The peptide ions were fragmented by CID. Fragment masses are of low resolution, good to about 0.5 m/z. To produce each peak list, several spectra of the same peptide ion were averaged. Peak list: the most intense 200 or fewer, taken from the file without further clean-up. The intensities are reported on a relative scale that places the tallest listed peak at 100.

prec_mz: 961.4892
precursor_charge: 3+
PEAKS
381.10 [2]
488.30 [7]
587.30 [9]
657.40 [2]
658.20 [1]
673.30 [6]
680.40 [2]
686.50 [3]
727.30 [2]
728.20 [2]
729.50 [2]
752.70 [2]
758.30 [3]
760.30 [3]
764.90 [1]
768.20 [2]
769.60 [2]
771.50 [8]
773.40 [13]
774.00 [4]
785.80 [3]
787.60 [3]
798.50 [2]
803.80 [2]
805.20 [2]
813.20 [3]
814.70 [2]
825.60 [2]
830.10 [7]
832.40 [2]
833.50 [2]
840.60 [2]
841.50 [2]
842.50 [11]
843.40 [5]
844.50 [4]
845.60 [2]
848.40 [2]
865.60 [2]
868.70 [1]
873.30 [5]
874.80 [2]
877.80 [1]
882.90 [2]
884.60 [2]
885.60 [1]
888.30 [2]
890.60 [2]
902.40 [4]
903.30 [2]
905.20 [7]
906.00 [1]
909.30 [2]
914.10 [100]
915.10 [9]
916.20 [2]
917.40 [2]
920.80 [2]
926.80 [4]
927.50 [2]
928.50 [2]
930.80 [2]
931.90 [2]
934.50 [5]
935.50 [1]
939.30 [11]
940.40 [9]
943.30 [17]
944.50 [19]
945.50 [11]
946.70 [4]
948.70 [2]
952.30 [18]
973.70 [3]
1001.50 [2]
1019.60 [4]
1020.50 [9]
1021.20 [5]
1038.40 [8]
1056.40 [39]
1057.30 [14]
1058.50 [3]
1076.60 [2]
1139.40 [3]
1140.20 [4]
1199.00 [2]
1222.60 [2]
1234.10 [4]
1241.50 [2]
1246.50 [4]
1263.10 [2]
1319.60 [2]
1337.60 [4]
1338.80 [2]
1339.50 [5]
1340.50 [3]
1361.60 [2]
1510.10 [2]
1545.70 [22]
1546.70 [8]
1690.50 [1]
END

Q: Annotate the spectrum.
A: y4 at 488.30, y5 at 587.30, y6 at 686.50, y7 at 787.60, y11 at 1246.50, y14 at 1545.70, y14(2+) at 773.40, y15(2+) at 830.10, y17(2+) at 914.10, y19(2+) at 1020.50, y20(2+) at 1076.60, b10 at 1056.40, b13 at 1337.60, b9-H2O at 939.30, b10 iso1 at 1057.30, y14 iso1 at 1546.70

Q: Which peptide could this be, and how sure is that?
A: EDGTQSLIIVPALPSDSGEWTVVAQNR, 0.99

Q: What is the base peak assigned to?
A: The signal at m/z 914.10 is annotated y17(2+): the last 17 residues (PALPSDSGEWTVVAQNR), charge 2+.

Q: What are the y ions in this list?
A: y4, y5, y6, y7, y11, y14, y15, y17, y19 and y20.

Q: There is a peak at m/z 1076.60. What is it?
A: m/z 1076.60 is y20(2+): the last 20 residues (IIVPALPSDSGEWTVVAQNR), charge 2+.